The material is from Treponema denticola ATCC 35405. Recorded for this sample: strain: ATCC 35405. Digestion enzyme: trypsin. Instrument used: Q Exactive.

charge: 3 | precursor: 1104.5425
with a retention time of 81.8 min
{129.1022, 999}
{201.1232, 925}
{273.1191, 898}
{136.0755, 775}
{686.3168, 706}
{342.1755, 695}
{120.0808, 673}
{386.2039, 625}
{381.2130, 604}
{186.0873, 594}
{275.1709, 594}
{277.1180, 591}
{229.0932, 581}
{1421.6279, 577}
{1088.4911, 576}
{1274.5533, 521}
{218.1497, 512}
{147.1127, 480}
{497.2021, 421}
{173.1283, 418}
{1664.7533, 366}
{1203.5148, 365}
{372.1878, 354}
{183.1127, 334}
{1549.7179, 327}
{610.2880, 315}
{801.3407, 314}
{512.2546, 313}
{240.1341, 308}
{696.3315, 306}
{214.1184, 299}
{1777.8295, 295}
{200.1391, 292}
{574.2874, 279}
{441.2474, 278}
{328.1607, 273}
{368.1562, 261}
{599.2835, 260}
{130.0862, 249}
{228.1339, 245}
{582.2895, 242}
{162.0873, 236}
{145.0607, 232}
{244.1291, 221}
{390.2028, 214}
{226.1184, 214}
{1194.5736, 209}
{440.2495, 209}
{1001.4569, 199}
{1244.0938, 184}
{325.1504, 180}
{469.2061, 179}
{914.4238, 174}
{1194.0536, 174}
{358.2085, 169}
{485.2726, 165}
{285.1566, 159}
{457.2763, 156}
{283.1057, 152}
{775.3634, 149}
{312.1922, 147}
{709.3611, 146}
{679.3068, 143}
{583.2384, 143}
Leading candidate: LSGQVNNLVGYFEILDKFADSSLDSSMYAK (confidence 99%)
Modifications: none; Chemical formula: C148H227N35O49S; Monoisotopic mass: 3310.6068 Da; Mass error: -0.3 ppm; Bond coverage: 20 of 29; Protein: Glutamyl-tRNA(Gln) amidotransferase subunit C (gatC, Q73Q67); Organism: Treponema denticola; Residues whose order the peaks leave open: L1-S2, G3-Q4, N6-V9, G10-I14
Fragment assignments: 147.1127 = y1, 218.1497 = y2, 381.2130 = y3, 512.2546 = y4, 599.2835 = y5, 686.3168 = y6, 801.3407 = y7, 914.4238 = y8, 1001.4569 = y9, 1088.4911 = y10, 1203.5148 = y11, 1274.5533 = y12, 1421.6279 = y13, 1549.7179 = y14, 775.3634 = y14++, 1664.7533 = y15, 1777.8295 = y16, 1194.0536 = y21++, 201.1232 = b2, 386.2039 = b4, 485.2726 = b5, 129.1022 = y1-H2O, 130.0862 = y1-NH3, 200.1391 = y2-H2O, 183.1127 = b2-H2O, 240.1341 = b3-H2O, 582.2895 = b6-NH3, 696.3315 = b7-NH3, 173.1283 = a2, 358.2085 = a4, 457.2763 = a5, 145.0607 = internal SG, 186.0873 = internal GQ, 214.1184 = internal VN, 228.1339 = internal QV, 229.0932 = internal NN, 244.1291 = internal DK, 273.1191 = internal SGQ, 277.1180 = internal FE, 285.1566 = internal GQV, 328.1607 = internal VNN, 342.1755 = internal QVN, 372.1878 = internal SGQV, 390.2028 = internal FEI, 441.2474 = internal VNNL, 497.2021 = internal GYFE, 120.0808 = imm. F, 136.0755 = imm. Y